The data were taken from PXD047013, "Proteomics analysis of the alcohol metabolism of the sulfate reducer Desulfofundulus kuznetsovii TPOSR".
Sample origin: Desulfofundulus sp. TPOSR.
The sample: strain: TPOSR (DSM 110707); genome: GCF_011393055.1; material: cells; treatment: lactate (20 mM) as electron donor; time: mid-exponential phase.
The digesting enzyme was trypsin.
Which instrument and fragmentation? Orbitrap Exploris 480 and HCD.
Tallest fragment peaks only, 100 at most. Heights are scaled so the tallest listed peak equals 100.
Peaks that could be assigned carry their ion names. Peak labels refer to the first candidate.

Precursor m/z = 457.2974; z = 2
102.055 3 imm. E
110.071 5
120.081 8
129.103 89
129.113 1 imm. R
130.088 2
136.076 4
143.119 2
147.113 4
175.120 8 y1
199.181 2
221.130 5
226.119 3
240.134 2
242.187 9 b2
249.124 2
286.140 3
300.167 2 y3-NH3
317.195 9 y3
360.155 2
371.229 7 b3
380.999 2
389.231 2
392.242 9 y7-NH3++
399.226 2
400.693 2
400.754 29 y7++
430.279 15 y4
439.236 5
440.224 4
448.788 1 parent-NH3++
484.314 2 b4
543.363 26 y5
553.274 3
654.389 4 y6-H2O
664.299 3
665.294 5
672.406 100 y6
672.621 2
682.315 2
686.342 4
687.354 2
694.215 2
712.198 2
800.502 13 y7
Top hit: IKELLAAR (probable, 95%)
Calculated mass: 912.5757 Da; Intensity explained: 58%; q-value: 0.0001; Stretches of unproven order: none